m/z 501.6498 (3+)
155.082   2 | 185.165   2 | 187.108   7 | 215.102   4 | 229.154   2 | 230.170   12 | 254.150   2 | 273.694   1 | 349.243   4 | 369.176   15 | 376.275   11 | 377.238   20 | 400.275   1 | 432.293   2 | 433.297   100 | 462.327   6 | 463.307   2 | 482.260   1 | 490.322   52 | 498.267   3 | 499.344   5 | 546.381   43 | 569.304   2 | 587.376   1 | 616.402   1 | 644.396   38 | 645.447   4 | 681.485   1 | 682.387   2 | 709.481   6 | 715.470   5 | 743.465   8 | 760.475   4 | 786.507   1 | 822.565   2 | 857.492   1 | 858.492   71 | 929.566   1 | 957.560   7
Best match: (+229.16)-FLPGVDVLGK(+229.16)
Posterior probability: 99%
Molecular formula: C66[13C]8H121N13[15N]2O17 | Error: +0.1 ppm | Bonds covered: 9 of 9 | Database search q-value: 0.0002 | From protein: NFU1 iron-sulfur cluster scaffold homolog, mitochondrial (CG32500, Q8SY96) | Organism: Drosophila melanogaster | Order not shown by the fragments: none
Interpreted peaks: 155.082 int(PG); 187.108 int(VD-28); 215.102 int(VD); 230.170 whole tag; 254.150 int(PGV); 273.694 y3(2+); 349.243 a1; 369.176 int(PGVD); 376.275 y1; 377.238 b1; 433.297 y2; 462.327 a2; 490.322 b2; 546.381 y3; 587.376 b3; 616.402 a4; 644.396 b4; 645.447 y4; 715.470 a5; 743.465 b5; 760.475 y5; 858.492 b6; 929.566 a7; 957.560 b7

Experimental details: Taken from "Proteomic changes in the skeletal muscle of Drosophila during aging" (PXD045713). Species: Drosophila melanogaster. Sample details: run type: fraction series; strain: w1118; material: thorax (skeletal muscle), male; mixed conditions: age 1 week and 8 weeks; fraction: 14. Digestion protease: trypsin. Which instrument and fragmentation? Orbitrap Fusion and HCD.